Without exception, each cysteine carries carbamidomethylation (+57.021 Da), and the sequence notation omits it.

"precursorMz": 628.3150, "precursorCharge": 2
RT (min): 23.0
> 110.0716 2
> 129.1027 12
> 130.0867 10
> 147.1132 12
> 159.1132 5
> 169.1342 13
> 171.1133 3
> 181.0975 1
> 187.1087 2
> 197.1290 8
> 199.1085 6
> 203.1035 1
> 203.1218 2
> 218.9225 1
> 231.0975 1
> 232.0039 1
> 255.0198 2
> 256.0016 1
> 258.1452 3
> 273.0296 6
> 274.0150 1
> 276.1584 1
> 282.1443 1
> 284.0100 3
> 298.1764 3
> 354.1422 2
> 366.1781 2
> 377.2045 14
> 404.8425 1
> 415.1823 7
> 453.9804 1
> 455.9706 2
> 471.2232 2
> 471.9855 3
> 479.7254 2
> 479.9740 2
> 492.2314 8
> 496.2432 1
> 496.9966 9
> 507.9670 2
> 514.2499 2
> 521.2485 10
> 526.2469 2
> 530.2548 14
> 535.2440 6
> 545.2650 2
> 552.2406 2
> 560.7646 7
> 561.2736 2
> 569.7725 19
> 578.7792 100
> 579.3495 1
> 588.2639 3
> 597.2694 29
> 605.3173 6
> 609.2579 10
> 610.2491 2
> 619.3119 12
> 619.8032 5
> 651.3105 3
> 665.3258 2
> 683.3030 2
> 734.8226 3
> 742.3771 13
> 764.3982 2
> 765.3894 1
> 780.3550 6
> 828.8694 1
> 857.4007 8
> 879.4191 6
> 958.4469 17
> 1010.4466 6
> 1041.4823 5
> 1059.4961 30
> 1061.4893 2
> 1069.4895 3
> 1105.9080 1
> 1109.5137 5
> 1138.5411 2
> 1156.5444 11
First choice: VPTTDHIDTEK, 0.99
Elemental formula: C53H86N14O21; Precursor error: +5.0 ppm; Share of listed intensity explained: 74%; Bond coverage: 10 of 10; Protein's organism: Homo sapiens; Precursor neutral mass: 1254.615 Da; Residues whose order the peaks leave open: none
Peaks accounted for:
y1 147.1132
y2 276.1584
y3 377.2045
y4 492.2314
y5 605.3173
y6 742.3771
y7 857.4007
y8 958.4469
y8 2+ 479.7254
y9 1059.4961
y9 2+ 530.2548
y10 1156.5444
y10 2+ 578.7792
b2 197.1290
b3 298.1764
b5 514.2499
b6 651.3105
b7 764.3982
b8 879.4191
b10 1109.5137
y1-H2O 129.1027
y1-NH3 130.0867
y2-H2O 258.1452
y8-NH3 2+ 471.2232
y9-H2O 1041.4823
y9-H2O 2+ 521.2485
y10-H2O 1138.5411
y10-H2O 2+ 569.7725
b5-H2O 496.2432
a2 169.1342
p-H2O 2+ 619.3119
p-NH3 2+ 619.8032
int PT-CO 171.1133
int PT-H2O 181.0975
int PT 199.1085
int TT 203.1035
int TE 231.0975
int TDH 354.1422
int DHI 366.1781
int PTTD 415.1823
int PTTDH 552.2406
int PTTDHI 665.3258
immonium H 110.0716

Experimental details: The sample was sourced from Homo sapiens. Precursor fragmentation: HCD.